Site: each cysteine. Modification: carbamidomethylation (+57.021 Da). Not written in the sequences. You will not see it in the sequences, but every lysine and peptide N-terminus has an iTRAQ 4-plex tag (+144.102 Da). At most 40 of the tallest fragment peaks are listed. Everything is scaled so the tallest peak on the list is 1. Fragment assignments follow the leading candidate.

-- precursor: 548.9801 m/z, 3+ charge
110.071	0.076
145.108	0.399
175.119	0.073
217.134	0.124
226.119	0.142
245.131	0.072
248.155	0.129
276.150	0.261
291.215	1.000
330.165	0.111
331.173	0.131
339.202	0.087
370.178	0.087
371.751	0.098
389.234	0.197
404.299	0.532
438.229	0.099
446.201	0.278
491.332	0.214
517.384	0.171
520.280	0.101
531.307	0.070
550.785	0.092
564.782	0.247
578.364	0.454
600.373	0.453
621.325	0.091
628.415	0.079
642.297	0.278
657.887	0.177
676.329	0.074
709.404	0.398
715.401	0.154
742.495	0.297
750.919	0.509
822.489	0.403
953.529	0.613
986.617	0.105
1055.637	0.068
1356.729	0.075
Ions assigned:
145.108  cleaved tag
217.134  internal-PF-CO
226.119  internal-PQ
245.131  internal-PF
291.215  y1
330.165  b5++
331.173  b2
339.202  internal-PQI
370.178  b6-NH3++
371.751  y5++
404.299  y2
446.201  b3
517.384  y3
564.782  b9++
600.373  y9++
621.325  b10++
628.415  y4-NH3
642.297  b5-NH3
657.887  y10++
715.401  y11++
742.495  y5
986.617  y7
Best candidate: ADDGRPFPQIIK (prob. 0.99)
Modified residues: only the fixed ones
Elemental formula: C69[13C]6H121N19[15N]2O20
Monoisotopic mass: 1643.9239 Da
Error: -3.3 ppm
Intensity explained: 57%
Backbone bonds with an ion: 8 of 11
Organism: Mus musculus
Measured neutral mass: 1643.918 Da

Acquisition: The sample was taken from Mus musculus. Recorded for this sample: material: sperm; itraq mix: Cmtm4 knockout and wild type. Cleavage enzyme: trypsin. Run on Q Exactive.